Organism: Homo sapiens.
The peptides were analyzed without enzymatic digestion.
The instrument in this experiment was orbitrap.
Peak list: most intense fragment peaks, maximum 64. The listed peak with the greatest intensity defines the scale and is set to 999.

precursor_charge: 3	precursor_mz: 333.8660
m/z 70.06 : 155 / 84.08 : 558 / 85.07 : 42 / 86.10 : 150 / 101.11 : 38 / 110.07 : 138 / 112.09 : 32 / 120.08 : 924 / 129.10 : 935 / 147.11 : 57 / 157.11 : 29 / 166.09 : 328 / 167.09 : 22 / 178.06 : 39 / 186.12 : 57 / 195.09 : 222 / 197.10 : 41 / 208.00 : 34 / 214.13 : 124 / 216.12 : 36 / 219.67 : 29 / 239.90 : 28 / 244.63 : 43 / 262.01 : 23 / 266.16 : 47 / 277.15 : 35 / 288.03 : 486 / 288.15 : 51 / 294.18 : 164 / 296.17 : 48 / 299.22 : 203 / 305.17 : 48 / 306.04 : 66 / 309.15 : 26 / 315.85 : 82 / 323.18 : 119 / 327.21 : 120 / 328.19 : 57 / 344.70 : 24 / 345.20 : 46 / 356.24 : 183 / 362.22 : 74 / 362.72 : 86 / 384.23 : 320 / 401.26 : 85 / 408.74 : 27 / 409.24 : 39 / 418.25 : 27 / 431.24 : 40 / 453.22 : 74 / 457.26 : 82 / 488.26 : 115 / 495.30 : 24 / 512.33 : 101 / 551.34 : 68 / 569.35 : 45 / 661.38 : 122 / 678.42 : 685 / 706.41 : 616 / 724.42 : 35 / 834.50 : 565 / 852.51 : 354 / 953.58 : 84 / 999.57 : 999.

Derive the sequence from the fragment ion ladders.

The precursor has m/z 333.8660 and charge 3+, which gives a neutral mass of 998.576 Da.

Stepping through the y ions from the C-terminus, beginning from water plus a proton (19.018):
y1 166.09: +147.07 = F
y2 294.18: +128.09 = K
y3 431.24: +137.06 = H
y4 488.26: +57.02 = G
Delta mass, final y ion to intact peptide (MH+): 511.32 = residues not identified by this step

b ions: N-terminus first, starting mass one proton (1.007):
b2 214.13: +213.12 = a gap that may be G + R, or N + V (this step gives no order)
b3 327.21: +113.08 = L/I
b4 384.23: +57.02 = G
b5 512.33: +128.10 = K
b6 569.35: +57.02 = G
b7 706.41: +137.06 = H
b8 834.50: +128.09 = K
From the last b ion to the whole peptide (MH+, less water): 147.07 = F

Sequence with mass gaps: [gap 213.12]LGKGHKF. Each L may be isoleucine.

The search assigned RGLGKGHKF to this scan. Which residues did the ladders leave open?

RG weighs 213.123, for the gap of 213.12.
The whole peptide comes to 998.577 Da, against 998.576 measured.

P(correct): 0.99
Peaks accounted for: [(84.08, "imm. K-NH3"), (86.10, "imm. L/I"), (101.11, "imm. K"), (110.07, "imm. H"), (112.09, "imm. R-NH3"), (120.08, "imm. F"), (166.09, "y1"), (167.09, "internal GH-CO"), (186.12, "internal GK"), (195.09, "internal GH"), (197.10, "b2-NH3"), (214.13, "b2"), (216.12, "y3 2+"), (244.63, "y4 2+"), (266.16, "internal HK"), (277.15, "y2-NH3"), (294.18, "y2"), (299.22, "a3"), (323.18, "internal KGH"), (327.21, "b3"), (328.19, "p-NH3 3+"), (344.70, "b7-H2O 2+"), (345.20, "b7-NH3 2+"), (356.24, "a4"), (384.23, "b4"), (409.24, "b8-NH3 2+"), (431.24, "y3"), (488.26, "y4"), (495.30, "b5-NH3"), (512.33, "b5"), (551.34, "b6-H2O"), (569.35, "b6"), (678.42, "a7"), (706.41, "b7"), (834.50, "b8")]